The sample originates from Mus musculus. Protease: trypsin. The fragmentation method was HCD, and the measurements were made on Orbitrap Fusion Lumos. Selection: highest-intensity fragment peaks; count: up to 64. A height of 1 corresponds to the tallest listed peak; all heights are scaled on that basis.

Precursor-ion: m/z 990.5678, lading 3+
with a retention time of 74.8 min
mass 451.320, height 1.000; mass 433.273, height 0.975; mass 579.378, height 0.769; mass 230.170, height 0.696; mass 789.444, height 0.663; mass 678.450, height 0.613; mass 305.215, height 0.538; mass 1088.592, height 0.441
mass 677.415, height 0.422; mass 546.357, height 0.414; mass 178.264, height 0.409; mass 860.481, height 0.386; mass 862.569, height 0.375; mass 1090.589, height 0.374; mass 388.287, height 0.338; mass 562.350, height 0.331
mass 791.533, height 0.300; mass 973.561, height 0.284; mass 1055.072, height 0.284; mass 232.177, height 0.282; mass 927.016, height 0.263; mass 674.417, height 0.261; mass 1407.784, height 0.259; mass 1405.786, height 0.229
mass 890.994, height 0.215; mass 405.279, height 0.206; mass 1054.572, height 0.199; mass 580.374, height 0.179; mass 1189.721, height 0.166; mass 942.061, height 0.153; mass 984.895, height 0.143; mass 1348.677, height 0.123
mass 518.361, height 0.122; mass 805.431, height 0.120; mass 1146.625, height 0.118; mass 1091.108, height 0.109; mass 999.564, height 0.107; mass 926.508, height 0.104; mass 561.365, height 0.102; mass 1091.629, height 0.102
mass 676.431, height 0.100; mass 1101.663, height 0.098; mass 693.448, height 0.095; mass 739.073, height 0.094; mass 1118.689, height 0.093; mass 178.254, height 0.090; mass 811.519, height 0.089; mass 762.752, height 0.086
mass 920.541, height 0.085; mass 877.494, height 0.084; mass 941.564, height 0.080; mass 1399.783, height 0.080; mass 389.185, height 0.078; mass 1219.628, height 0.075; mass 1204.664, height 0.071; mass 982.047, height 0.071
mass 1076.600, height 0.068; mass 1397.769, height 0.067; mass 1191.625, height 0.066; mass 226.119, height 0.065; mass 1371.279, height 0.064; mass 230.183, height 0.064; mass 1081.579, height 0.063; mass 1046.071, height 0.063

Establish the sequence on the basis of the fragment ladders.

The precursor, m/z 990.5678 with charge state 3+, has neutral mass 2968.682 Da.

y ions, from the C-terminus, starting at water plus a proton (19.018):
y1 451.320: +432.302 = K(+304.21)
y2 579.378: +128.058 = Q
y3 678.450: +99.072 = V
y4 791.533: +113.083 = L/I
y5 862.569: +71.036 = A
y7 1118.689: +256.120 = tentatively Q + Q
y8 1189.721: +71.032 = A
The whole peptide (MH+) lies 1779.97 above the last y ion, matching a gap (residues unknown)

We read the b series from the N-terminus, starting from a proton (1.007):
b1 433.273: +432.266 = Q with the terminal +304.21
b2 546.357: +113.084 = L/I
b3 674.417: +128.060 = Q
b4 789.444: +115.027 = D
b5 860.481: +71.037 = A
b6 973.561: +113.080 = L/I
b7 1088.592: +115.031 = D
b8 1219.628: +131.036 = M
b9 1348.677: +129.049 = E

b 1348.677 plus y 1189.721 differs from the neutral mass plus two protons by 432.30 = K(+304.21)

What the steps support is (+304.21)-QLQDALDMEK(+304.21)A<256.120>ALVQK(+304.21); they leave the rest open. L = Leu or Ile.

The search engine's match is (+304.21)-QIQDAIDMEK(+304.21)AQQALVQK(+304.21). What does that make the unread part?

- QQ: calculated 256.117, observed 256.120
Total: 2968.684 Da calculated, 2968.682 Da from the precursor.

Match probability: 99%
Annotation:
451.320  y1
433.273  b1
579.378  y2
789.444  b4
678.450  y3
305.215  cleaved tag
1088.592  b7
546.357  b2
860.481  b5
862.569  y5
562.350  y2-17
791.533  y4
973.561  b6
1055.072  b13^2+ 13C
674.417  b3
890.994  b10^2+
405.279  a1
1054.572  b13^2+
1189.721  y8
942.061  y11^2+ 13C
984.895  precursor-17^3+
1348.677  b9
518.361  a2
1146.625  b15^2+
926.508  b11^2+
561.365  y2-18
1101.663  y7-17
1118.689  y7
811.519  y9^2+
941.564  y11^2+
1219.628  b8
1081.579  b14-17^2+